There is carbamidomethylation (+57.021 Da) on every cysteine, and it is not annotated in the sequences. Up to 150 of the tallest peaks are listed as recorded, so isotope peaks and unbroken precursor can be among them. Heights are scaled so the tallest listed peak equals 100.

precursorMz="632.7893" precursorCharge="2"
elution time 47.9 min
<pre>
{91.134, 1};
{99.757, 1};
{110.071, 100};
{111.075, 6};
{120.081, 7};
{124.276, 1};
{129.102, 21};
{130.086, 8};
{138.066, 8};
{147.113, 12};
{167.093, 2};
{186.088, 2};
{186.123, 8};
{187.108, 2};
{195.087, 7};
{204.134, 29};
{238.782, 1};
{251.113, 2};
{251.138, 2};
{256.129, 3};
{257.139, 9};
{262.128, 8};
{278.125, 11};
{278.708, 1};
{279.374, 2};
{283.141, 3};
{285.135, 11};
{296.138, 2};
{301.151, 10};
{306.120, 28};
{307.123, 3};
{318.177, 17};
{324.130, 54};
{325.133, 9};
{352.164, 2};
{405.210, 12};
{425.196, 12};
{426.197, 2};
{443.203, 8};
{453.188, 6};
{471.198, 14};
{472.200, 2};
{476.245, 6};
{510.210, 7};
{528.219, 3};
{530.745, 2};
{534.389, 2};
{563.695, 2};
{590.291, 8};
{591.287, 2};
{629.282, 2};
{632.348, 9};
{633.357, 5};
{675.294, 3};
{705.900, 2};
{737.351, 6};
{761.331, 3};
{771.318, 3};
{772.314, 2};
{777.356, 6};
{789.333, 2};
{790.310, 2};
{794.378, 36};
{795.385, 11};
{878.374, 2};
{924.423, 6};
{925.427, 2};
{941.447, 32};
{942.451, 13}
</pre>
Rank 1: EGHFGFNASNGK
Confidence: high
Modified residues: none; Formula: C55H77N17O18; Calculated mass: 1263.5632 Da; Explained intensity: 86%; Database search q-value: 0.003; Taxon: Helicobacter pylori; Peptide ends: one end was not made by the enzyme; Order taken from the database: E1-H3
Peak identities:
* 147.113 = y(1) +K
* 204.134 = y(2) +G
* 318.177 = y(3) +N
* 405.210 = y(4) +S
* 476.245 = y(5) +A
* 590.291 = y(6) +N
* 737.351 = y(7) +F
* 794.378 = y(8) +G
* 941.447 = y(9) +F
* 324.130 = b(3) +EGH
* 471.198 = b(4) +F
* 528.219 = b(5) +G
* 675.294 = b(6) +F
* 789.333 = b(7) +N
* 129.102 = y(1)-H2O
* 130.086 = y(1)-NH3
* 186.123 = y(2)-H2O
* 187.108 = y(2)-NH3
* 301.151 = y(3)-NH3
* 777.356 = y(8)-NH3
* 924.423 = y(9)-NH3
* 530.745 = y(10)-H2O^2
* 306.120 = b(3)-H2O
* 453.188 = b(4)-H2O
* 510.210 = b(5)-H2O
* 771.318 = b(7)-H2O
* 296.138 = a(3)
* 443.203 = a(4)
* 761.331 = a(7)
* 167.093 = int GH-CO
* 186.088 = int NA
* 195.087 = int GH
* 257.139 = int HF-CO
* 285.135 = int HF
* 352.164 = int FGF
* 110.071 = immonium H
* 120.081 = immonium F
* 111.075 = immonium H+i
* 307.123 = b(3)-H2O+i
* 325.133 = b(3)+i
* 472.200 = b(4)+i
* 795.385 = y(8)+i
* 925.427 = y(9)-NH3+i
* 942.451 = y(9)+i

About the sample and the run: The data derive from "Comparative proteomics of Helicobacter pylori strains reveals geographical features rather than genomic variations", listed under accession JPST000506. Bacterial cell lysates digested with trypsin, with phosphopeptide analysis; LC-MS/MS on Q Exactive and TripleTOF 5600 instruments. Conditions of this sample: organism: Helicobacter pylori. The protease used was trypsin.